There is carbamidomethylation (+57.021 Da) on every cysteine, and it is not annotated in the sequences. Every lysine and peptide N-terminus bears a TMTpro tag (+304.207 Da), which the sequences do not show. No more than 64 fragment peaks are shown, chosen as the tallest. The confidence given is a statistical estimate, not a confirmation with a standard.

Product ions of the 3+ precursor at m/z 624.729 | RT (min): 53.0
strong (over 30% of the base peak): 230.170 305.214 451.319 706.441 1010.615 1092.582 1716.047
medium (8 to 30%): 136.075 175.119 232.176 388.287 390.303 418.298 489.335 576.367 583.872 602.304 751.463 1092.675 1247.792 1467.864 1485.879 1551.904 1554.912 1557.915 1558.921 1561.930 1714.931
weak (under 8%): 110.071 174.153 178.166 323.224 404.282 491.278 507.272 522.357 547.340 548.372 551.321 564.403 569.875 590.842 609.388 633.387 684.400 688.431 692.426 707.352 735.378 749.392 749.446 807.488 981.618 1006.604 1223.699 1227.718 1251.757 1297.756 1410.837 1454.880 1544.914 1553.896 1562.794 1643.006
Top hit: LASGTKPSAK - 0.99
PTMs: only the fixed ones
Chemical formula: C65[13C]21H149N15[15N]6O23
Explained intensity: 31%
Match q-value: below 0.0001
Measured neutral mass: 1871.165 Da
Peaks accounted for: y4 = 706.441; tag ion = 305.214; y1 = 451.319; b1 = 418.298; b2 = 489.335; a1 = 390.303; b6++ = 583.872; b3 = 576.367; y5++ = 569.875; a3 = 548.372; y3 = 609.388; y2 = 522.357; y9 = 1454.880; y8++ = 692.426; b4 = 633.387; y4-H2O = 688.431

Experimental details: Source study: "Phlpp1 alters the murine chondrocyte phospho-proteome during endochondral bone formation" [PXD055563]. Sampled organism(s): Mus musculus. Sample conditions: material: chondrocytes; extract: total protein (unenriched); fraction: 09. Digestion enzyme: trypsin. Instrument used: Orbitrap Fusion Lumos.